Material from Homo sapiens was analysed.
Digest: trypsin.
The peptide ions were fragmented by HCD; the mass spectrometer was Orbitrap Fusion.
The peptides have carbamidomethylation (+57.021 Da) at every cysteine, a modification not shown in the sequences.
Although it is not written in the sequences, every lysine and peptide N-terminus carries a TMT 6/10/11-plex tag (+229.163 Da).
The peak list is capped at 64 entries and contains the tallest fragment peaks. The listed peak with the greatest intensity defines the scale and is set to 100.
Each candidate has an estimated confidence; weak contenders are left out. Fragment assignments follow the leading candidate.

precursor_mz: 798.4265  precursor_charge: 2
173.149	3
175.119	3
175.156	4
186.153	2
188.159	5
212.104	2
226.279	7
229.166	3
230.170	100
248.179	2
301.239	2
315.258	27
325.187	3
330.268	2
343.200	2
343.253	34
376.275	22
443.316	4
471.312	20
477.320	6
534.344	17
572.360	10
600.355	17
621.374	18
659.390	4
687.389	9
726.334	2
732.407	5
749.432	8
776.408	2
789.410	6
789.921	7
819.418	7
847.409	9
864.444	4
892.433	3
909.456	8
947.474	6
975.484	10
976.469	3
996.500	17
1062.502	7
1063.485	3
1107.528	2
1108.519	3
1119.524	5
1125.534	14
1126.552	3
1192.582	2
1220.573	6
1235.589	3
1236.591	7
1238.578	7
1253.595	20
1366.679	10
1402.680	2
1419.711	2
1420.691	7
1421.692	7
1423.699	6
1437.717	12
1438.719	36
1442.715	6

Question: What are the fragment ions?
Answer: 376.275 (y1 +K); 477.320 (y2 +T); 534.344 (y3 +G); 621.374 (y4 +S); 749.432 (y5 +Q); 909.456 (y6 +C); 996.500 (y7 +S); 1125.534 (y8 +E); 1253.595 (y9 +Q); 343.253 (b1 +I); 471.312 (b2 +Q); 600.355 (b3 +E); 687.389 (b4 +S); 847.409 (b5 +C); 975.484 (b6 +Q); 1062.502 (b7 +S); 1119.524 (b8 +G); 1220.573 (b9 +T); 732.407 (y5-NH3); 892.433 (y6-NH3); 1107.528 (y8-H2O); 1108.519 (y8-NH3); 1235.589 (y9-H2O); 315.258 (a1); 443.316 (a2); 572.360 (a3); 659.390 (a4); 819.418 (a5); 947.474 (a6); 1192.582 (a9); 789.410 (parent-H2O(2+)); 789.921 (parent-NH3(2+)); 230.170 (cleaved tag)

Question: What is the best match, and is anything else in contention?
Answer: IQESCQSGTK
Match confidence: 99%
Alternatives: none